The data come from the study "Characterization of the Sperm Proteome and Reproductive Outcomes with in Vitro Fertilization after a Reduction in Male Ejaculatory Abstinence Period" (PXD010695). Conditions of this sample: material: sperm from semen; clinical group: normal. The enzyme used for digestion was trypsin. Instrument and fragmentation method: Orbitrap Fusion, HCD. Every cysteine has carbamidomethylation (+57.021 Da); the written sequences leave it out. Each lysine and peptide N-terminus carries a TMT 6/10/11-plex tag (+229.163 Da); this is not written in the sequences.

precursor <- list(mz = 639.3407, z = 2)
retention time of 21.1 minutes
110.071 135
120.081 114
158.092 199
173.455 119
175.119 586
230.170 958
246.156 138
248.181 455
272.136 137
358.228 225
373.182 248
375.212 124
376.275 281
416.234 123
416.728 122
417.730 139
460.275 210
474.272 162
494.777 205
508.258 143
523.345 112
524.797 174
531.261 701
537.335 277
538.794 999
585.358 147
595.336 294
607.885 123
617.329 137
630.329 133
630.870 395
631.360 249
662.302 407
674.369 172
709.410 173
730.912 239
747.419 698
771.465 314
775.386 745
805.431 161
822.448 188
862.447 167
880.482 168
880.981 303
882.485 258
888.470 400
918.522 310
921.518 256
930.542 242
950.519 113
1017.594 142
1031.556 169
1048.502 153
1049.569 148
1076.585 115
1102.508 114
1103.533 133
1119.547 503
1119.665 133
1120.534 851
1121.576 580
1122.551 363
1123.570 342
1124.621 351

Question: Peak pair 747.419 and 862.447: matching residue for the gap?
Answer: With a residue mass of 115.027, aspartate (D) matches the gap of 115.028.

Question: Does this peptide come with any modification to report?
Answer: No reportable modification.

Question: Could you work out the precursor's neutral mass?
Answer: With 1.00728 as the proton mass, (m/z − 1.00728) × 2 = 1276.667 Da.

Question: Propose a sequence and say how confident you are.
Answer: GEDMLITGGR
Confidence in the match: 0.99

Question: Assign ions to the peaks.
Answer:
230.170: cleaved tag
775.386: b5
531.261: b3
747.419: y7
175.119: y1
662.302: b4
888.470: b6
373.182: y4-NH3
158.092: y1-NH3
862.447: y8
272.136: y3-NH3
630.329: precursor-H2O 2+
416.234: b2
Probable second peptide in the scan: QVQVSFVSR, charge 2, m/z 639.87; its peaks: b3 585.358, y7 822.448, b6 918.522, y8 921.518, b7 1017.594